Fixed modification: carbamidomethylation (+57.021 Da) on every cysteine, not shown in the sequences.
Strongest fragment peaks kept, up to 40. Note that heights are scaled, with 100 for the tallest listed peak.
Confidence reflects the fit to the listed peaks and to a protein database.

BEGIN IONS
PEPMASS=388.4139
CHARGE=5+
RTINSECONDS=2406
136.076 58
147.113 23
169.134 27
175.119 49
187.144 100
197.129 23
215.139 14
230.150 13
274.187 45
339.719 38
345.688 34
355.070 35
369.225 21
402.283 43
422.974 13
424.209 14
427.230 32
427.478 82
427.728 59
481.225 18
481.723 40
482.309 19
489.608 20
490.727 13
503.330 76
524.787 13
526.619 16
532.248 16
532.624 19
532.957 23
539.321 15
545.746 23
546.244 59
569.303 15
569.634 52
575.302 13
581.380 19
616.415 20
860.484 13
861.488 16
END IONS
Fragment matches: 175.119 y1; 187.144 a2; 197.129 b2-H2O; 215.139 b2; 274.187 y2; 402.283 y3; 489.608 y12³⁺; 503.330 y4; 532.624 y13³⁺; 532.957 y13³⁺ M+1; 616.415 y5; 860.484 y7
Candidates, best first:
#1 TLQELRAHEN[Deamidated]EITKVR	0.90
Modified residues: deamidation on N10
Bonds covered: 9 of 15
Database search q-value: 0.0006
Protein match: Decorin (DCN, P07585)
Protein's organism: Homo sapiens
Measured neutral mass: 1937.033 Da
Residues the ladder does not order: T1-L2, L5-E9, N10-E11

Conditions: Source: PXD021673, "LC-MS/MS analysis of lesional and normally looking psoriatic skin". The specimen is from Homo sapiens. The enzyme used for digestion was trypsin. Mass spectrometer: Q Exactive. Fragmentation method: HCD.